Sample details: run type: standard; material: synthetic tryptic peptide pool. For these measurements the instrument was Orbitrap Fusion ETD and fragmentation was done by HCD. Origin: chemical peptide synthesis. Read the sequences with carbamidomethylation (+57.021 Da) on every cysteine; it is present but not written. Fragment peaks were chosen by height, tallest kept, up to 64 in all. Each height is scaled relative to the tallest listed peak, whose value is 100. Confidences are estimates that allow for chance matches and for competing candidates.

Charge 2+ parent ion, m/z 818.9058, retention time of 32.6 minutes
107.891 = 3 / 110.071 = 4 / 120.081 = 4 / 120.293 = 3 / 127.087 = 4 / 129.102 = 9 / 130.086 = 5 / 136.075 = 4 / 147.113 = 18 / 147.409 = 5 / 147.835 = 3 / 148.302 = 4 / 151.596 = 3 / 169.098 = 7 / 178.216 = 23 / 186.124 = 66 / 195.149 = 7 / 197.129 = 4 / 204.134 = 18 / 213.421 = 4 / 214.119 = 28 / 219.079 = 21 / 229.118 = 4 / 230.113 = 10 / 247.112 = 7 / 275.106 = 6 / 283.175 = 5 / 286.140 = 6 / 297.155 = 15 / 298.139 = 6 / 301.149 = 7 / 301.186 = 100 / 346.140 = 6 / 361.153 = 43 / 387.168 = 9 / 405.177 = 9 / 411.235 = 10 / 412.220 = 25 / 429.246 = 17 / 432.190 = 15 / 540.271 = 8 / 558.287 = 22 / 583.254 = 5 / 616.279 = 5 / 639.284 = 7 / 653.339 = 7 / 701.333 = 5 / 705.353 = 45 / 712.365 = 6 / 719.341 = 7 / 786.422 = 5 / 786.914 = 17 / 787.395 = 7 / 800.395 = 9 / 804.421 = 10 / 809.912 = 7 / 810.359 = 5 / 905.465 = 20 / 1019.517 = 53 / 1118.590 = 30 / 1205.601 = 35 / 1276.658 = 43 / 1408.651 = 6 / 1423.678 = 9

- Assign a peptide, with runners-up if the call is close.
  NVM(+15.99)ASVNTVFEQPGK, almost certain

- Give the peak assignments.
  301.186 -> y3, 186.124 -> a2, 1019.517 -> y9, 705.353 -> y6, 361.153 -> b3, 1276.658 -> y12, 1205.601 -> y11, 1118.590 -> y10, 214.119 -> b2, 412.220 -> y4-NH3, 558.287 -> y5, 219.079 -> internal-M(+15.99)A, 905.465 -> y8, 147.113 -> y1, 204.134 -> y2, 786.914 -> precursor-CH4SO 2+, 429.246 -> y4, 297.155 -> b3-CH4SO, 432.190 -> b4, 411.235 -> y4-H2O, 804.421 -> y7, 405.177 -> internal-FEQ, 129.102 -> y1-H2O, 387.168 -> internal-FEQ-H2O, 1423.678 -> y13, 540.271 -> y5-H2O, 787.395 -> y7-NH3, 247.112 -> internal-VM(+15.99), 301.149 -> internal-SVN, 786.422 -> y7-H2O, 283.175 -> y3-H2O, 130.086 -> y1-NH3, 120.081 -> F immonium

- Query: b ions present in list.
  b2, b3 and b4.